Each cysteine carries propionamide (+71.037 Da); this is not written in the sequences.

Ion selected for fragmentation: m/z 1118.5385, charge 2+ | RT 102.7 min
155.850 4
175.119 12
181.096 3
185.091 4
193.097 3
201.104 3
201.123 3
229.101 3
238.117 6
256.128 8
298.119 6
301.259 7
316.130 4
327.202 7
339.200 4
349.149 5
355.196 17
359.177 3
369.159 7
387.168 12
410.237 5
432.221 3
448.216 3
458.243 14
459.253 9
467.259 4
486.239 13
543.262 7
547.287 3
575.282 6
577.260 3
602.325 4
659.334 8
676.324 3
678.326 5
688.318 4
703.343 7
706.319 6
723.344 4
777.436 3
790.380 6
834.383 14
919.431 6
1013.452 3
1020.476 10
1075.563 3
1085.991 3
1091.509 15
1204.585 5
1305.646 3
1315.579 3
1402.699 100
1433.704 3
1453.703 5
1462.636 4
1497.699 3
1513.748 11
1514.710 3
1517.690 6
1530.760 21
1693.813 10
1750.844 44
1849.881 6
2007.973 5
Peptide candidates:
#1 MPSAVGYQPTLATEMGGLQER [0.99]
Modified residues: none | Calculated monoisotopic mass: 2235.0664 Da | Share of listed intensity explained: 78% | Bond coverage: 16 of 20 | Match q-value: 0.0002 | Neutral mass: 2235.062 Da | Order taken from the database: M1-P2, M15-G16, G17-L18, Q19-E20
Assignments: 175.119 (y1), 432.221 (y3), 602.325 (y5), 790.380 (y7), 919.431 (y8), 1020.476 (y9), 1091.509 (y10), 1204.585 (y11), 1305.646 (y12), 1402.699 (y13), 1530.760 (y14), 1693.813 (y15), 1750.844 (y16), 1849.881 (y17), 2007.973 (y19), 229.101 (b2), 316.130 (b3), 387.168 (b4), 486.239 (b5), 543.262 (b6), 706.319 (b7), 834.383 (b8), 1513.748 (y14-17), 298.119 (b3-18), 369.159 (b4-18), 688.318 (b7-18), 201.104 (a2), 359.177 (a4), 458.243 (a5), 678.326 (a7), 185.091 (internal PS), 238.117 (internal PSA-18), 256.128 (internal PSA), 349.149 (internal GYQ), 355.196 (internal PSAV), 448.216 (internal VGYQ), 575.282 (internal PSAVGY)

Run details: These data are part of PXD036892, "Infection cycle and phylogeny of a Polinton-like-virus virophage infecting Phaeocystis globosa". Viral lysates: SDS lysis, SDS-PAGE and in-gel trypsin digestion, 60 min gradient. Cells: SDS lysis, bead beating and sonication, S-Trap in-solution trypsin digestion, 120 min gradient. Nano-LC-MS/MS on Q Exactive Plus or HF, positive mode, data-dependent HCD. Recorded for this sample: method: Q Exactive HF. Cleavage enzyme: trypsin. Fragmentation: HCD.